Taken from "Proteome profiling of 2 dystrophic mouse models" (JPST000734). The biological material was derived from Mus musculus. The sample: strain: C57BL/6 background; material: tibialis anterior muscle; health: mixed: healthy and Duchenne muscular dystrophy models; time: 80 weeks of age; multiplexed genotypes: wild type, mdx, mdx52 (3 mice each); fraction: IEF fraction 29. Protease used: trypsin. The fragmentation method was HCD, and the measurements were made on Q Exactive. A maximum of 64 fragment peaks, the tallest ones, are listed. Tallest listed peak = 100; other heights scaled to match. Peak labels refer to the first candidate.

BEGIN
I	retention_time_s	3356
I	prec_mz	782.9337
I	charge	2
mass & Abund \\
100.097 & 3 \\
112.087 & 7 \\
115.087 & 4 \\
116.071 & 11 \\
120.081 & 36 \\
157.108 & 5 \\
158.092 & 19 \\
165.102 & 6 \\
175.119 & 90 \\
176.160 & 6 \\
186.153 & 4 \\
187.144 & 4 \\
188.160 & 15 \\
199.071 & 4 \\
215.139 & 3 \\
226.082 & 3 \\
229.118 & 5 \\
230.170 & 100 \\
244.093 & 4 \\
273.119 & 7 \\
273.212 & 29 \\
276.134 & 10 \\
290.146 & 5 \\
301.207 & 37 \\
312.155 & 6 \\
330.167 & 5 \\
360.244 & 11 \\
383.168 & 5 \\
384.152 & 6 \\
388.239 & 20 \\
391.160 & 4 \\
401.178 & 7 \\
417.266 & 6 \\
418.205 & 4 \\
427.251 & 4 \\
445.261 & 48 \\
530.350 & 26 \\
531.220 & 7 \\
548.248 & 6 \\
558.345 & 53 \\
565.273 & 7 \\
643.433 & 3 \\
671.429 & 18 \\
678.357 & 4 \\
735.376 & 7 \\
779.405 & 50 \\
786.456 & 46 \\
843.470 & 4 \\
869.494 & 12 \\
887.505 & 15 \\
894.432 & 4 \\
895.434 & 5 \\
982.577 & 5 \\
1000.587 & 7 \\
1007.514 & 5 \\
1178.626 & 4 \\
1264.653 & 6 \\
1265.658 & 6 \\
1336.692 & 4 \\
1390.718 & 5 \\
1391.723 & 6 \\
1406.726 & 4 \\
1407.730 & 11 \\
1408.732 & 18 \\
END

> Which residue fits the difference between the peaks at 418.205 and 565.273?
The separation is 147.068, consistent with phenylalanine (F) at residue mass 147.068.

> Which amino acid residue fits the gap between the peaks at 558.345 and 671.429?
The gap is 113.084, which matches leucine or isoleucine (L/I), residue mass 113.084.

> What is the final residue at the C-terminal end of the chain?
Arginine [R].

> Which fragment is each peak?
175.119 is y1 +R | 290.146 is y2 +D | 418.205 is y3 +Q | 565.273 is y4 +F | 678.357 is y5 +L | 779.405 is y6 +T | 894.432 is y7 +D | 1007.514 is y8 +I | 1264.653 is y11 +SGI | 301.207 is b1 +(tmt)-A | 388.239 is b2 +S | 445.261 is b3 +G | 558.345 is b4 +I | 671.429 is b5 +I | 786.456 is b6 +D | 887.505 is b7 +T | 1000.587 is b8 +L | 157.108 is y1-H2O | 158.092 is y1-NH3 | 273.119 is y2-NH3 | 401.178 is y3-NH3 | 548.248 is y4-NH3 | 427.251 is b3-H2O | 869.494 is b7-H2O | 982.577 is b8-H2O | 273.212 is a1 | 360.244 is a2 | 417.266 is a3 | 530.350 is a4 | 643.433 is a5 | 187.144 is TL-CO internal | 215.139 is TL internal | 229.118 is ID internal | 244.093 is QD internal | 276.134 is FQ internal | 312.155 is IDT-H2O internal | 330.167 is IDT internal | 391.160 is FQD internal | 112.087 is Imm-R-NH3 | 120.081 is Imm-F | 230.170 is cleaved tag | 895.434 is y7 isotope | 1265.658 is y11 isotope

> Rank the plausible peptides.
{"(tmt)-ASGIIDTLFQDR": "high, 99%"}

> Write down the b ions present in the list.
b1, b2, b3, b4, b5, b6, b7 and b8.

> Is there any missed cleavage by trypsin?
None.